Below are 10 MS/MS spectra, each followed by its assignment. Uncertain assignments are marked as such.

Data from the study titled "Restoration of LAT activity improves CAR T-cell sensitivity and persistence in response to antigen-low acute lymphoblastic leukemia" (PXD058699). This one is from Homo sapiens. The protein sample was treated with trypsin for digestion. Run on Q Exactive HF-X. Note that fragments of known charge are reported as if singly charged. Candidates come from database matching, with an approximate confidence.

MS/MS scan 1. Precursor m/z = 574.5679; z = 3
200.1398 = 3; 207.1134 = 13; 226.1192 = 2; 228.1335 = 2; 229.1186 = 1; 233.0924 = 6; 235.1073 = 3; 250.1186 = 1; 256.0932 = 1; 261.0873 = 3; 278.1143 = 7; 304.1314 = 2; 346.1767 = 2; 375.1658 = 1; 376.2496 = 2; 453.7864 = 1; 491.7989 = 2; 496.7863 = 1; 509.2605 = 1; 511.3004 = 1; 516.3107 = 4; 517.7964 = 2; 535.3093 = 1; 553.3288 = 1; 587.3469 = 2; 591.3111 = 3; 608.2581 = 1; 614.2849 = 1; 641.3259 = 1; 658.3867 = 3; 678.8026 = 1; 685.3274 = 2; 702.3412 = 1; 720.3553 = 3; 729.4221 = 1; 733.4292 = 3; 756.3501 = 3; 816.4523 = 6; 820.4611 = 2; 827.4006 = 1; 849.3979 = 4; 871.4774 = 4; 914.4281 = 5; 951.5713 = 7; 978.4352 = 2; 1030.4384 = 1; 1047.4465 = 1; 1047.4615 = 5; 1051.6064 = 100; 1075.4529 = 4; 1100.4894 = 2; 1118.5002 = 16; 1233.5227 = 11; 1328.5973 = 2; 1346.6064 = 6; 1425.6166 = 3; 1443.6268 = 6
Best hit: YNLDAS[+79.9663]EEEDSNKK
Probability correct: 0.99
Could also be: -
Mods: phosphorylation on S6
Chemical formula: C67H105N18O33P
Precursor mass error: -0.6 ppm
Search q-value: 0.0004
Protein: Zinc finger Ran-binding domain-containing protein 2 (ZRANB2, O95218)
Organism: Homo sapiens
Stretches of unproven order: Y1-N2, L3-S6, D10-K14
Ions assigned: 250.12: a2, 261.09: b2-NH3, 278.11: b2, 591.31: y5, 702.34: y6-H2O, 720.36: y6, 849.40: y7, 978.44: y8, 1047.46: y9-H3PO4, 1118.50: y10-H3PO4, 1233.52: y11-H3PO4, 1346.61: y12-H3PO4

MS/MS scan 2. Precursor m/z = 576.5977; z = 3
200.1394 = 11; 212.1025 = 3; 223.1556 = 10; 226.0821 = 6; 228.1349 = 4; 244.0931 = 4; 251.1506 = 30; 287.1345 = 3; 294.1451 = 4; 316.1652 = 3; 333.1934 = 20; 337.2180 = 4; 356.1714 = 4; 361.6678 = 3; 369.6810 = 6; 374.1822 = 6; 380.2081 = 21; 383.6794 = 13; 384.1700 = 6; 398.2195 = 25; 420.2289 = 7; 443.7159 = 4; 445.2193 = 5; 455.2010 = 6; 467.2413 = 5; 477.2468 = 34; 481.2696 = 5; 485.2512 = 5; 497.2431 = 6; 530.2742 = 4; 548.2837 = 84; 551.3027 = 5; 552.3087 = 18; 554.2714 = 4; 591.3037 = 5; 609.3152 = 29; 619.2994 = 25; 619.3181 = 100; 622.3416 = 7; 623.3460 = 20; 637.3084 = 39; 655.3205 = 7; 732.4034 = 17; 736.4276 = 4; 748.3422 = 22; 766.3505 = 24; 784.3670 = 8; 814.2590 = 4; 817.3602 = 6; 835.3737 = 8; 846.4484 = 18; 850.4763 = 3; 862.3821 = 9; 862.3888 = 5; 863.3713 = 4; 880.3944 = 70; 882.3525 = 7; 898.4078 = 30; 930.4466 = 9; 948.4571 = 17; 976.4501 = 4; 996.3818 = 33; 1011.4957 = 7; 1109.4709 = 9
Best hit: HLFSS[+79.9663]TENLAAGSWK
Probability correct: 0.65
Could also be: HLFSST[+79.9663]ENLAAGSWK - 0.30
Localization is not certain.
Protein: Rab11 family-interacting protein 1 (RAB11FIP1, Q6WKZ4)
Organism: Homo sapiens
Ions assigned (top candidate): 200.14: internal-NL-CO, 223.16: a2, 226.08: internal-EN-H2O, 228.13: internal-NL, 244.09: internal-EN, 251.15: b2, 287.13: internal-AAGS, 316.17: y2-NH3, 333.19: y2, 380.21: b3-H2O, 398.22: b3, 420.23: y3, 467.24: b4-H2O, 477.25: y4, 485.25: b4, 530.27: y5-H2O, 548.28: y5, 554.27: b5-H3PO4, 619.32: y6, 655.32: b6-H3PO4, 732.40: y7, 784.37: b7-H3PO4, 846.45: y8, 882.35: b7, 898.41: b8-H3PO4, 996.38: b8, 1011.50: b9-H3PO4, 1109.47: b9

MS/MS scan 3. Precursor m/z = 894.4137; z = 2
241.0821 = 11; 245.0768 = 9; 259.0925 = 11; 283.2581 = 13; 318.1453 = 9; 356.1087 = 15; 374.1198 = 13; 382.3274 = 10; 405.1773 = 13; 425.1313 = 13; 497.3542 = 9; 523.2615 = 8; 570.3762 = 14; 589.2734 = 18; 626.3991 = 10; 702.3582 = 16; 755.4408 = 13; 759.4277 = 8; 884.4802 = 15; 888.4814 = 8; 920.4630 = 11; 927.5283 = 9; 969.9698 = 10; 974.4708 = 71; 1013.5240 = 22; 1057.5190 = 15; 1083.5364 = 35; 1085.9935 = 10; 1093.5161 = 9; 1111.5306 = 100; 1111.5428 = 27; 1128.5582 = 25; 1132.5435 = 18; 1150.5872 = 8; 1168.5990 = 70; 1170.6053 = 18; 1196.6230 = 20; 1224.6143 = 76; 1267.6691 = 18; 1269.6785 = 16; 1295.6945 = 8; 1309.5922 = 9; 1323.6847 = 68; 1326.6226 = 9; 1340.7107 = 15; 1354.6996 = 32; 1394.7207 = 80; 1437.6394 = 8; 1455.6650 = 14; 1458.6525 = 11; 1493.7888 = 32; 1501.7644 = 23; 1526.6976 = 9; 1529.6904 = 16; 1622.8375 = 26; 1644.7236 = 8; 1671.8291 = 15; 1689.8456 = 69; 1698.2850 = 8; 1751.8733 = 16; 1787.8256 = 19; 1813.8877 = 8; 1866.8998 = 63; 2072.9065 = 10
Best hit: TSFSVGS[+79.9663]DDELGPIRK
Probability correct: 0.90
Could also be: -
Mods: phosphorylation on S7
Chemical formula: C73H119N20O30P
Precursor mass error: -0.6 ppm
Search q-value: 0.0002
Protein: Rho GTPase-activating protein 35 (ARHGAP35, Q9NRY4)
Organism: Homo sapiens
Stretches of unproven order: T1-D8, D9-L11, G12-K16
Ions assigned: 318.15: b3-H2O, 405.18: b4-H2O, 570.38: y5, 927.53: y8, 1168.60: y11-H3PO4, 1267.67: y12-H3PO4, 1354.70: y13-H3PO4, 1501.76: y14-H3PO4, 1787.83: p

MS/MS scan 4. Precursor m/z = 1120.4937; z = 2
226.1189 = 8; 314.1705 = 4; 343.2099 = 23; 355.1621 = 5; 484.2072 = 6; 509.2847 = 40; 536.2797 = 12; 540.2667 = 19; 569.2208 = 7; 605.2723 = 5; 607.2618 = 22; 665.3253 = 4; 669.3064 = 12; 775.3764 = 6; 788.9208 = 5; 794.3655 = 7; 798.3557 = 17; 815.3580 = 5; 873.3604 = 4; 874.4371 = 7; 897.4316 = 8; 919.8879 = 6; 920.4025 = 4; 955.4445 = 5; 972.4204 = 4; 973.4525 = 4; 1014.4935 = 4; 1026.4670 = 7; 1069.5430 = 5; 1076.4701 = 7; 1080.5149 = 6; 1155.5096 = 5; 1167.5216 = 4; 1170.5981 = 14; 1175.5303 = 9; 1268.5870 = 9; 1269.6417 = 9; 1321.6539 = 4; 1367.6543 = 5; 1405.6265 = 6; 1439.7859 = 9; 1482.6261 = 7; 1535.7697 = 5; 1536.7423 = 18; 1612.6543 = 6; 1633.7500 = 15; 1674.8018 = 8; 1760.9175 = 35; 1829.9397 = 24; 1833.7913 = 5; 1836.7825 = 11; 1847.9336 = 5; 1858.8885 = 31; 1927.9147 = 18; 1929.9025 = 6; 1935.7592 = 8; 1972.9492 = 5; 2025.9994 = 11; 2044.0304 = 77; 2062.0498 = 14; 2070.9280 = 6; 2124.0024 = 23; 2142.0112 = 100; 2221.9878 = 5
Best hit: VDS[+79.9663]PSHGLVTSSLC[+57.0215]IPS[+79.9663]PAR
Probability correct: 0.90
Could also be: -
Mods: phosphorylation on S3, carbamidomethylation on C14 and phosphorylation on S17
Chemical formula: C88H148N26O36P2S
Precursor mass error: -0.8 ppm
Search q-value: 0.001
Protein: Death domain-associated protein 6 (DAXX, Q9UER7)
Organism: Homo sapiens
Stretches of unproven order: V1-S3, P4-S5, H6-L8, S11-I15, P16-S17, P18-R20
Ions assigned: 343.21: y3, 509.28: y5-H3PO4, 605.27: b6-H3PO4, 607.26: y5, 775.38: b8-H3PO4, 788.92: y15-H3PO4²⁺, 873.36: b8, 874.44: b9-H3PO4, 972.42: b9, 1069.54: y10-H3PO4, 1167.52: y10, 1170.60: y11-H3PO4, 1268.59: y11, 1269.64: y12-H3PO4, 1367.65: y12, 1439.79: y14-H3PO4, 1535.77: b15-H3PO4, 1633.75: b15, 1674.80: y15, 1760.92: y17-H3PO4, 1858.89: y17, 1927.91: y18-H3PO4

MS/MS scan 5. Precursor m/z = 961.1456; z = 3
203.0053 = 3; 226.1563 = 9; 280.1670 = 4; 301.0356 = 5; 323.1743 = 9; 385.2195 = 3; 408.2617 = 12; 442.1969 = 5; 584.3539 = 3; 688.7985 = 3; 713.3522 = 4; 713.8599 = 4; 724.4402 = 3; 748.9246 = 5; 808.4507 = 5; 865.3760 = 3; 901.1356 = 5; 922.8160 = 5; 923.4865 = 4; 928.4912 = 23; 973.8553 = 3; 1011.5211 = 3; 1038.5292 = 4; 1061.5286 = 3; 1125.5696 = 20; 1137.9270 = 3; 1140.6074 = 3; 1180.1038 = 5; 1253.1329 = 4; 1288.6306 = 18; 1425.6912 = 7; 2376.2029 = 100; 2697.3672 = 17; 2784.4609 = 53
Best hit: LS[+79.9663]PKPGTGEPVLSLHYSTEGTTTSTIK
Probability correct: 0.90
Could also be: -
Mods: phosphorylation on S2
Chemical formula: C123H202N31O46P
Precursor mass error: -0.3 ppm
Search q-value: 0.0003
Protein: DDB1- and CUL4-associated factor 6 (DCAF6, Q58WW2)
Organism: Homo sapiens
Stretches of unproven order: L1-K4, P5-L14, T18-E19, G20-K27
Ions assigned: 226.16: internal-PK, 280.17: b3-H3PO4, 408.26: b4-H3PO4, 442.20: internal-PGTGE, 713.35: y13²⁺, 713.86: y13²⁺ M+1, 808.45: y8, 928.49: p-H3PO4³⁺, 1038.53: y10, 1125.57: y11, 1288.63: y12, 1425.69: y13, 2376.20: y23

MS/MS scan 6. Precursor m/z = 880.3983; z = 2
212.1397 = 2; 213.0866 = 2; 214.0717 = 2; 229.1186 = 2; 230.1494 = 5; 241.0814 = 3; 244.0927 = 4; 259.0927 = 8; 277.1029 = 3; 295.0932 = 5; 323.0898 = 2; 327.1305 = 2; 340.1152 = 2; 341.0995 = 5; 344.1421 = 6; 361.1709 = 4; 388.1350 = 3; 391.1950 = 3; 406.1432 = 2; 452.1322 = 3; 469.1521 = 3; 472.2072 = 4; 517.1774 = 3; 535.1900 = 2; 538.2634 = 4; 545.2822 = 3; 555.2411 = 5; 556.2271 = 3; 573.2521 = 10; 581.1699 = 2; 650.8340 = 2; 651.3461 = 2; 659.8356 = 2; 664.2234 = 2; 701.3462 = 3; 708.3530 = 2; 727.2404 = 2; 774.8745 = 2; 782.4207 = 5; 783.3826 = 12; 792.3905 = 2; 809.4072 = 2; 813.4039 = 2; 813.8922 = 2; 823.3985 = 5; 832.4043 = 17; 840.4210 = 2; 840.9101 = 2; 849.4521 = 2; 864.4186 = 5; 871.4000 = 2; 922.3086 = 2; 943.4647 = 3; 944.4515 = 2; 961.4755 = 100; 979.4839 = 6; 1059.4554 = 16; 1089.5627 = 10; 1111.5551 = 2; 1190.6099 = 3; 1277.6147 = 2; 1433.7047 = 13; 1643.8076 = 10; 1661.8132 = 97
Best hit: LDDQTKPGSLS[+79.9663]FSER
Probability correct: 0.50
Could also be: LDDQTKPGS[+79.9663]LSFSER - 0.50
Localization is not certain.
Protein: Runt-related transcription factor 1 (RUNX1, Q01196)
Organism: Homo sapiens
Ions assigned (top candidate): 212.14: internal-TK-H2O, 229.12: b2, 230.15: internal-TK, 244.09: internal-DQ, 344.14: b3, 391.20: y3, 472.21: b4, 538.26: y4, 545.28: y10-H3PO4²⁺, 555.24: b5-H2O, 556.23: b5-NH3, 573.25: b5, 659.84: y12-H3PO4²⁺, 701.35: b6, 774.87: y14-H3PO4²⁺, 864.42: y8-H3PO4, 871.40: p-H2O²⁺, 961.48: y9-H3PO4, 1059.46: y9, 1089.56: y10-H3PO4, 1190.61: y11-H3PO4, 1433.70: y13-H3PO4

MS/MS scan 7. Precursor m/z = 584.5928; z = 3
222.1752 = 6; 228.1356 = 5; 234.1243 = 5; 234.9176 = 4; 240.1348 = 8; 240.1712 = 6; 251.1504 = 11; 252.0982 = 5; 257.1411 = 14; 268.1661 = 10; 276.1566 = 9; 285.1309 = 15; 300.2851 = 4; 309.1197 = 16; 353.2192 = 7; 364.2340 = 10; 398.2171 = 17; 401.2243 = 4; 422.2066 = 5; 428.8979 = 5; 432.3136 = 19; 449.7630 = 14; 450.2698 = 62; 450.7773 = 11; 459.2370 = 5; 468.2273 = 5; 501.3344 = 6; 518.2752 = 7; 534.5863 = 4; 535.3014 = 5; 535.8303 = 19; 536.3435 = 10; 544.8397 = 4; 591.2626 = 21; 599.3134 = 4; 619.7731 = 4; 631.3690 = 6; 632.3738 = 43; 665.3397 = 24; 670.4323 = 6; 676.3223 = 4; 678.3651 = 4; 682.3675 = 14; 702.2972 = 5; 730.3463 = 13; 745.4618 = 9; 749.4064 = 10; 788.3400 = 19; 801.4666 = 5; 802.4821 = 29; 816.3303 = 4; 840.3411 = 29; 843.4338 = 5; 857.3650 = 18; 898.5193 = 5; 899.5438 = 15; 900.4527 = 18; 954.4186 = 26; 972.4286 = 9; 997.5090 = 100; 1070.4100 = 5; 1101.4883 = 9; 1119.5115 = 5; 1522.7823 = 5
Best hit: GNLLHFPSS[+79.9663]QGEEEK
Probability correct: 0.70
Could also be: GNLLHFPS[+79.9663]SQGEEEK - 0.20
Localization is not certain.
Protein: TP53-binding protein 1 (TP53BP1, Q12888)
Organism: Homo sapiens
Ions assigned (top candidate): 276.16: y2, 518.28: b5-NH3, 535.30: b5, 591.26: y5, 665.34: b6-NH3, 682.37: b6, 702.30: y6-NH3, 788.34: y7-H3PO4, 972.43: y9-H3PO4, 1070.41: y9, 1119.51: y10-H3PO4

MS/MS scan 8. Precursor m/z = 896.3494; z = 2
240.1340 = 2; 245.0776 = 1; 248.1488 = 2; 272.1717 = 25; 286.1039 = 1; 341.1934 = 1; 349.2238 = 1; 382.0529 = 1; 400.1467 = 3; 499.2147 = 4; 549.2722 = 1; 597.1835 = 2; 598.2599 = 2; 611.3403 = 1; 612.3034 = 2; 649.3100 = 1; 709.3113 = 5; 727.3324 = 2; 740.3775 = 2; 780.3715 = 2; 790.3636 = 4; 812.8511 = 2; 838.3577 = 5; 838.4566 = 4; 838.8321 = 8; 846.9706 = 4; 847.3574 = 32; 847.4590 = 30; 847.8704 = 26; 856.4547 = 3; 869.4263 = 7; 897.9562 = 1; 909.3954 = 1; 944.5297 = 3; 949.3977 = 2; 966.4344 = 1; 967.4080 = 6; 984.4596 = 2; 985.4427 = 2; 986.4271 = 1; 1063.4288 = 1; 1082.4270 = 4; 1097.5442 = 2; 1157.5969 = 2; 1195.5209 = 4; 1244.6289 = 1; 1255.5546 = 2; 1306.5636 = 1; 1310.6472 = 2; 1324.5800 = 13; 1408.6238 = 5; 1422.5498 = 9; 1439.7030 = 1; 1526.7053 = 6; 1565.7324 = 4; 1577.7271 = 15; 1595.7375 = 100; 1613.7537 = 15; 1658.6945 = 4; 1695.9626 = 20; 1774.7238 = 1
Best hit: S[+79.9663]SENVLDEEGGRS[+79.9663]PR
Probability correct: 0.95
Could also be: -
Mods: phosphorylation on S1 and phosphorylation on S13
Chemical formula: C64H108N22O34P2
Precursor mass error: -1.7 ppm
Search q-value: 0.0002
Protein: Microtubule-associated serine/threonine-protein kinase 3 (MAST3, O60307)
Organism: Homo sapiens
Stretches of unproven order: S2-E3, N4-V5, G10-S13, P14-R15
Ions assigned: 272.17: y2, 286.10: b3-H3PO4, 341.19: y3-H3PO4, 400.15: b4-H3PO4, 499.21: b5-H3PO4, 549.27: y10-H3PO4²⁺, 598.26: y10²⁺, 611.34: y6-H3PO4, 612.30: b6-H3PO4, 709.31: y6, 727.33: b7-H3PO4, 740.38: y7-H3PO4, 812.85: y14²⁺, 838.36: y7, 847.36: p-H3PO4²⁺, 869.43: y8-H3PO4, 949.40: y8-H2O, 967.41: y8, 984.46: y9-H3PO4, 1082.43: y9, 1097.54: y10-H3PO4, 1195.52: y10, 1255.55: b12-H3PO4, 1310.65: y12-H3PO4, 1408.62: y12, 1422.55: b13-H3PO4

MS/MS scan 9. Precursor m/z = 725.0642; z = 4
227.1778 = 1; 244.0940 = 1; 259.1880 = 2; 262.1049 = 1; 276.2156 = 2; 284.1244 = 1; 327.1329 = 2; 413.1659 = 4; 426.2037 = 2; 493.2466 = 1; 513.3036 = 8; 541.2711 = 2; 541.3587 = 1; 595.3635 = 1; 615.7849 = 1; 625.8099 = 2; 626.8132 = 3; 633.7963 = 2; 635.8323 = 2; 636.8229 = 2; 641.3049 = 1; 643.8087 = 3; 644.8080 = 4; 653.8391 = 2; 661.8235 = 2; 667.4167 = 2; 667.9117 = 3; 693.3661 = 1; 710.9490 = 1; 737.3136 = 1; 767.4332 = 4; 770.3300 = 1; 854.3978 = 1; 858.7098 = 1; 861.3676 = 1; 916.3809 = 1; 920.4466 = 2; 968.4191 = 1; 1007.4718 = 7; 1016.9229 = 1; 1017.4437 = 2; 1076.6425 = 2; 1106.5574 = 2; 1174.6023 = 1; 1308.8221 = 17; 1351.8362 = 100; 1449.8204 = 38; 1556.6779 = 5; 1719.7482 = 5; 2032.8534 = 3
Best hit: LLKPGEEPS[+79.9663]EYTDEEDTKDHNKQD
Probability correct: 0.50
Could also be: LLKPGEEPSEYT[+79.9663]DEEDTKDHNKQD - 0.35
Localization is not certain.
Protein: Membrane-associated progesterone receptor component 2 (PGRMC2, O15173)
Organism: Homo sapiens
Ions assigned (top candidate): 227.18: b2, 244.09: y2-H2O, 262.10: y2, 493.25: y8²⁺, 641.30: y5, 710.95: y17³⁺, 737.31: y12²⁺, 767.43: b7, 770.33: b13²⁺, 1016.92: y17-H3PO4²⁺, 1556.68: y13-H2O, 2032.85: y17-H3PO4

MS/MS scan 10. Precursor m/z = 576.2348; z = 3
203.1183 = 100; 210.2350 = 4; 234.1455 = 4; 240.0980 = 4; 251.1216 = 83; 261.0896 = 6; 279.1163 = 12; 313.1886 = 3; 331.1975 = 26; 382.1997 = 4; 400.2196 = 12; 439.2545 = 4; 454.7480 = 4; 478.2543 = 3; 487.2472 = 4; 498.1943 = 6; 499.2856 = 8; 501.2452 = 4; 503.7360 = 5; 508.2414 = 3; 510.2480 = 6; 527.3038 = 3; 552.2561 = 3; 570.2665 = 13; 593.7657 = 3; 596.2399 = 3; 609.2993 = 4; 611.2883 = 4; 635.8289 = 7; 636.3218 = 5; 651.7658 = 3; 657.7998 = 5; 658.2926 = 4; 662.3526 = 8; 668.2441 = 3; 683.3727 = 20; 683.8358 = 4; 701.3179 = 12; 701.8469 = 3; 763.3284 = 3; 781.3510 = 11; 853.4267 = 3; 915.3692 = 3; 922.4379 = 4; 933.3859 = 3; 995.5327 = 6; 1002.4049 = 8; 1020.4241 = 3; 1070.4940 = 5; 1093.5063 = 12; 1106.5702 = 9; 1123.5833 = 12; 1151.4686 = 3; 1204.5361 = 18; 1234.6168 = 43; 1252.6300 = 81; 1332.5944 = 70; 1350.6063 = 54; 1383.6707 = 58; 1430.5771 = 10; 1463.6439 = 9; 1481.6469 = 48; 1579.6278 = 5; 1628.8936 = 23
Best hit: FMEQSRS[+79.9663]PSVS[+79.9663]PSK
Probability correct: 0.90
Could also be: FMEQS[+79.9663]RSPSVS[+79.9663]PSK - 0.05
Localization is not certain.
Mods: phosphorylation on S7 and phosphorylation on S11
Chemical formula: C66H109N19O29P2S
Precursor mass error: -0.5 ppm
Protein: Syndetin (VPS50, Q96JG6)
Organism: Homo sapiens
Stretches of unproven order: E3-Q4, S5-S7, P8-V10, S13-K14
Ions assigned (top candidate): 234.15: y2, 251.12: a2, 279.12: b2, 313.19: y3-H2O, 331.20: y3, 400.22: y4-H3PO4, 498.19: y4, 499.29: y5-H3PO4, 501.25: internal-EQSR, 503.74: y9-H3PO4²⁺, 596.24: y10²⁺, 611.29: y11-H3PO4²⁺, 651.77: y11-NH3²⁺, 683.37: y7-H3PO4, 763.33: y7-H2O, 781.35: y7, 1093.51: y10-H3PO4, 1350.61: y12-H3PO4, 1430.58: y12-H2O, 1481.65: y13-H3PO4, 1579.63: y13